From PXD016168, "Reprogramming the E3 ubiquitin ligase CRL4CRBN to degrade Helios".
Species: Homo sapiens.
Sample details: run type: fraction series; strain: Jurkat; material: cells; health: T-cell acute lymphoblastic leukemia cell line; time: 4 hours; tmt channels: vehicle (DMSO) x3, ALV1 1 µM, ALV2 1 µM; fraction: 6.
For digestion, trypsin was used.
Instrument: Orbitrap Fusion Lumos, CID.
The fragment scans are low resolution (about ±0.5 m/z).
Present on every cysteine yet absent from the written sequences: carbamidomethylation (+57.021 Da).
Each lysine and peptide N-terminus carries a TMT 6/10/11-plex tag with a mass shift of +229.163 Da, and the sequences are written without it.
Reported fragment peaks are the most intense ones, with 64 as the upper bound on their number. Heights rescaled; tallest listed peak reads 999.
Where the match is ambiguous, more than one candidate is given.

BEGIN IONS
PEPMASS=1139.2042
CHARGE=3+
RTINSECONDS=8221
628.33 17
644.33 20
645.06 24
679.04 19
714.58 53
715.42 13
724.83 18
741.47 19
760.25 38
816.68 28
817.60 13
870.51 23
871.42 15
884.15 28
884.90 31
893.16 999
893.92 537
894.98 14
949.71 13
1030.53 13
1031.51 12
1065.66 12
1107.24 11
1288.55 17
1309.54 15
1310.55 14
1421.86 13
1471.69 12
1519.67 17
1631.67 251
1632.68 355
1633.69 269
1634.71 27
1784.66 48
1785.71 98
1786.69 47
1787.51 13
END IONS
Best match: VLGELECQECAIPPGVDENSQTNGIADDR - 90%
Formula: C137[13C]4H228N39[15N]O54S2; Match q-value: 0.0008; From protein: Brefeldin A-inhibited guanine nucleotide-exchange protein 2 (ARFGEF2, Q9Y6D5); Position in protein: 316-344; Taxon: Homo sapiens; Measured neutral mass: 3414.591 Da
Interpreted peaks: 644.33 = b9^2+, 760.25 = y7, 816.68 = b12^2+, 870.51 = b6, 871.42 = b6 isotope, 893.16 = y17^2+, 1631.67 = b12, 1784.66 = y17